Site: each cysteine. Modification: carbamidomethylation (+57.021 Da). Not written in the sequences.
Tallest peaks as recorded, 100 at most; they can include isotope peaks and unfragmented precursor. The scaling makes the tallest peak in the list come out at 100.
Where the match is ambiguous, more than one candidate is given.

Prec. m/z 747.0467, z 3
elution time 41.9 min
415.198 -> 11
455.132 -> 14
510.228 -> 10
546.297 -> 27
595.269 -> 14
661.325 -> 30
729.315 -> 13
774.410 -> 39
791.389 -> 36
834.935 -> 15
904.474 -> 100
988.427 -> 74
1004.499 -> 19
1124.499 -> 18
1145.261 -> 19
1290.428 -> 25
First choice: AALSVEPVLPSFTEIDSGNLR + an aluminium ion in place of three protons (+23.958 Da) (site open) - 40% or another sequence or form - 60%
Observed mass: 2238.118 Da
Annotation: 546.297 (y5+) | 661.325 (y6+) | 774.410 (y7+) | 1004.499 (y9+) | 595.269 (b6+) | 791.389 (b8+) | 904.474 (b9+)

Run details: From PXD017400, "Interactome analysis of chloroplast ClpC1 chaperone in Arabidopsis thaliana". The sample under study is from Arabidopsis thaliana. Peptides were produced with trypsin as the protease. Mass spectrometer: Q Exactive.